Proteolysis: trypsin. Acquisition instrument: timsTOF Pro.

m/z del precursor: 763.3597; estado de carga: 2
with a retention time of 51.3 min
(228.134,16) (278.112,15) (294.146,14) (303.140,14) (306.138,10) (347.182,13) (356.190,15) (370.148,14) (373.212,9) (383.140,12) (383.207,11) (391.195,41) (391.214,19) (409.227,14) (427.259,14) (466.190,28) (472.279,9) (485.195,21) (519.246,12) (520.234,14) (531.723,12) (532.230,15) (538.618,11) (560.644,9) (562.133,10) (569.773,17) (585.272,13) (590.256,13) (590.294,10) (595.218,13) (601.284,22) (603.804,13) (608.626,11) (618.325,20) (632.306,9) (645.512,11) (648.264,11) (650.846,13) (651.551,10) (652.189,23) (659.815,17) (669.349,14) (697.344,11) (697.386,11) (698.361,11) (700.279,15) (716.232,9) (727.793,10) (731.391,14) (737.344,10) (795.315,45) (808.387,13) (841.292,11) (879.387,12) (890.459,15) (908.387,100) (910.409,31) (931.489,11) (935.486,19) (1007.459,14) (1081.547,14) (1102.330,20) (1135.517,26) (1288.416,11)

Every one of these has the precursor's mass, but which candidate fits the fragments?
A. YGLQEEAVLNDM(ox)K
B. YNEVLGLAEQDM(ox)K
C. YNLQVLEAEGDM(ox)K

Candidate C: YNLQVLEAEGDM(ox)K.

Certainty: firm
Annotation:
294.146  y2
466.190  y4
795.315  y7
908.387  y8
1007.459  y9
1135.517  y10
278.112  b2
391.195  b3
519.246  b4
618.325  b5
731.391  b6
931.489  b8
648.264  y6-H2O
601.284  b5-NH3
356.190  int(NLQ)